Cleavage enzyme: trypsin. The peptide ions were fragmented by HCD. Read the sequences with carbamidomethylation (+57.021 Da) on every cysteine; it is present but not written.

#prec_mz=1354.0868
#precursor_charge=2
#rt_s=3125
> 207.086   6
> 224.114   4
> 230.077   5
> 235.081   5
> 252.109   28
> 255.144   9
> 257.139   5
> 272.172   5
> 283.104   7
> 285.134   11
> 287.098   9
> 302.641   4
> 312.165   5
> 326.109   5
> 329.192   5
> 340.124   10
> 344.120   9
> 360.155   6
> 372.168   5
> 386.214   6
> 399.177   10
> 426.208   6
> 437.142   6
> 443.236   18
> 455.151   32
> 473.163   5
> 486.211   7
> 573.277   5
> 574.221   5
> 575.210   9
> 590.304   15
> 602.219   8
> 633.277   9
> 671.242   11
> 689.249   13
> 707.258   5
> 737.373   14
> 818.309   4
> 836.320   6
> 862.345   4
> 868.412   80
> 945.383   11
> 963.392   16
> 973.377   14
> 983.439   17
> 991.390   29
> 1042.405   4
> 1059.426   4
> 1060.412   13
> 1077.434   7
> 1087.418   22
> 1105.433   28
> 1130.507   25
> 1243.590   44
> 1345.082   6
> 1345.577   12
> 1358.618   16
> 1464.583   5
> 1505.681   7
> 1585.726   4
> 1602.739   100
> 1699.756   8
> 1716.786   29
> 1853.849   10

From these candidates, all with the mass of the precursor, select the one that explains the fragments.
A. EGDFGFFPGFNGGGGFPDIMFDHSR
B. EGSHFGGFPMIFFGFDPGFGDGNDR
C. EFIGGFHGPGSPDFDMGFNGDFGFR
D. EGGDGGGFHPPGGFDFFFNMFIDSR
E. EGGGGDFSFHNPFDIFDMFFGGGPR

E, sequence EGGGGDFSFHNPFDIFDMFFGGGPR.

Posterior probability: 99%
Annotation:
| m/z | ion |
|---|---|
| 1602.739 | y14+ |
| 868.412 | y8+ |
| 1243.590 | y11+ |
| 455.151 | b6-H2O+ |
| 1716.786 | y15+ |
| 991.390 | b10+ |
| 1105.433 | b11+ |
| 252.109 | HN internal |
| 1130.507 | y10+ |
| 1087.418 | b11-H2O+ |
| 443.236 | y5+ |
| 983.439 | y9+ |
| 963.392 | a10+ |
| 1358.618 | y12+ |
| 590.304 | y6+ |
| 737.373 | y7+ |
| 973.377 | b10-H2O+ |
| 689.249 | b8-H2O+ |
| 1345.577 | parent-NH3++ |
| 285.134 | FH internal |
| 399.177 | FHN internal |
| 340.124 | b5-H2O+ |
| 1853.849 | y16+ |
| 255.144 | y2-NH3+ |
| 287.098 | GGGD internal |
| 602.219 | b7-H2O+ |
| 1699.756 | y15-NH3+ |
| 283.104 | b4-H2O+ |
| 1505.681 | y13+ |
| 1077.434 | a11+ |
| 486.211 | SFHN internal |
| 386.214 | y4+ |
| 836.320 | b9-H2O+ |
| 426.208 | y5-NH3+ |
| 360.155 | PFD internal |
| 1345.082 | parent-H2O++ |
| 707.258 | b8+ |
| 372.168 | SFH internal |
| 1464.583 | b14+ |
| 272.172 | y2+ |
| 473.163 | b6+ |
| 312.165 | y3-NH3+ |
| 329.192 | y3+ |
| 230.077 | GGD internal |
| 573.277 | y6-NH3+ |
| 257.139 | FH-CO internal |
| 224.114 | HN-CO internal |
| 1585.726 | y14-NH3+ |